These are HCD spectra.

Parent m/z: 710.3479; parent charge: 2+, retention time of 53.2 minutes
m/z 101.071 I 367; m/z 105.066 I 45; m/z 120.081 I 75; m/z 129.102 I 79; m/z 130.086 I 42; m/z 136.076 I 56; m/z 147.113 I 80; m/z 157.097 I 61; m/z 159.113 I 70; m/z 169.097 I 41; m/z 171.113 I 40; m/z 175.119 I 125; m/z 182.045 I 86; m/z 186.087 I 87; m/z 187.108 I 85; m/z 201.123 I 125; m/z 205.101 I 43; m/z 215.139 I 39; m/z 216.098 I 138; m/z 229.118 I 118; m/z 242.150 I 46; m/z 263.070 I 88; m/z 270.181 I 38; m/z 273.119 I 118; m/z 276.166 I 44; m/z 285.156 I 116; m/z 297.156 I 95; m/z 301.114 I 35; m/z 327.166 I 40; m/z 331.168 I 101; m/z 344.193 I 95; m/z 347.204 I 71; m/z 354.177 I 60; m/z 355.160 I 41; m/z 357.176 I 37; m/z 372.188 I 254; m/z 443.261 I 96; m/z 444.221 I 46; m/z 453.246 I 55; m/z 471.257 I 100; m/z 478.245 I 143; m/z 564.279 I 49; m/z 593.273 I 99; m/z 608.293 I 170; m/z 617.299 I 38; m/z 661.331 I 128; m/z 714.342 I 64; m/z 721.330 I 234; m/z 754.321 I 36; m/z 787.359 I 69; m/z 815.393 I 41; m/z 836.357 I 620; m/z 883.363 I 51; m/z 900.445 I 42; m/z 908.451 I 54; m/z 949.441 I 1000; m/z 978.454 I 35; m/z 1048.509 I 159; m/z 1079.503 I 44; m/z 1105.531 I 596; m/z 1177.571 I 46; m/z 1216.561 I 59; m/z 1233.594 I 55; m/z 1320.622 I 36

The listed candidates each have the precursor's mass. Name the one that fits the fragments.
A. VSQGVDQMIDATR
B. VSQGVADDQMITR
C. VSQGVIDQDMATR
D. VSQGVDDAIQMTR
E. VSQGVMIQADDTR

C fits best.

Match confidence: very high, 99%
Ion assignments:
| m/z | ion |
|---|---|
| 175.119 | y1 |
| 276.166 | y2 |
| 347.204 | y3 |
| 478.245 | y4 |
| 593.273 | y5 |
| 721.330 | y6 |
| 836.357 | y7 |
| 949.441 | y8 |
| 1048.509 | y9 |
| 1105.531 | y10 |
| 1233.594 | y11 |
| 617.299 | y11++ |
| 1320.622 | y12 |
| 187.108 | b2 |
| 372.188 | b4 |
| 471.257 | b5 |
| 1216.561 | y11-NH3 |
| 608.293 | y11-H2O++ |
| 169.097 | b2-H2O |
| 297.156 | b3-H2O |
| 354.177 | b4-H2O |
| 355.160 | b4-NH3 |
| 453.246 | b5-H2O |
| 159.113 | a2 |
| 344.193 | a4 |
| 443.261 | a5 |
| 129.102 | internal-GV-CO |
| 157.097 | internal-GV |
| 186.087 | internal-QG |
| 201.123 | internal-ID-CO |
| 216.098 | internal-SQ |
| 229.118 | internal-ID |
| 270.181 | internal-GVI |
| 273.119 | internal-SQG |
| 285.156 | internal-QGV |
| 357.176 | internal-IDQ |
| 101.071 | imm. Q |